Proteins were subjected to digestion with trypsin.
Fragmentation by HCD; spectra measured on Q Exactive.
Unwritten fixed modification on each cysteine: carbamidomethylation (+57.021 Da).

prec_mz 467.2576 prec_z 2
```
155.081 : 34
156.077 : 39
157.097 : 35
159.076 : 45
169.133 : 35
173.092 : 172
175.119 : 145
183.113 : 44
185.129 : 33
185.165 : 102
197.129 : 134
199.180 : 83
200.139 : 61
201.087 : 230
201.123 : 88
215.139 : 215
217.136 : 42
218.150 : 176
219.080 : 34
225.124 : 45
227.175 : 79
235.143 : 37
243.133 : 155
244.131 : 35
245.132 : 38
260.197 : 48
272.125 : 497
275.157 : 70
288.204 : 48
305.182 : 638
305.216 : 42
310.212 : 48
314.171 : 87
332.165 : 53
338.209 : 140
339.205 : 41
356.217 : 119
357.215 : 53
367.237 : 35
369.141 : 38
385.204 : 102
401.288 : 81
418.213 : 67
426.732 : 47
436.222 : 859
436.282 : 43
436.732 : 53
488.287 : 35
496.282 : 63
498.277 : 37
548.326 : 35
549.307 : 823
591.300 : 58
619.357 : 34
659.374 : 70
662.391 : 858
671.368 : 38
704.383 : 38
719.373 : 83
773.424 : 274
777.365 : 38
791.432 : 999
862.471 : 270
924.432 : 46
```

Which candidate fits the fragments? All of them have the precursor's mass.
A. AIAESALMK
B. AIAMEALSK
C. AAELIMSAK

AAELIMSAK, listed as C. The b and y ions that match come to 5 for A, 2 for B and 10 for C.

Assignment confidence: 0.99
Matched peaks: 218.150 = y2, 305.182 = y3, 436.222 = y4, 549.307 = y5, 275.157 = y5^2, 662.391 = y6, 791.432 = y7, 862.471 = y8, 272.125 = b3, 385.204 = b4, 200.139 = y2-H2O, 201.123 = y2-NH3, 418.213 = y4-H2O, 773.424 = y7-H2O, 244.131 = a3, 357.215 = a4, 159.076 = internal-SA, 173.092 = internal-AE-CO, 199.180 = internal-LI-CO, 201.087 = internal-AE, 215.139 = internal-EL-CO, 217.136 = internal-IM-CO, 219.080 = internal-MS, 225.124 = internal-EL-H2O, 227.175 = internal-LI, 243.133 = internal-EL, 245.132 = internal-IM, 314.171 = internal-AEL, 332.165 = internal-IMS, 338.209 = internal-ELI-H2O, 356.217 = internal-ELI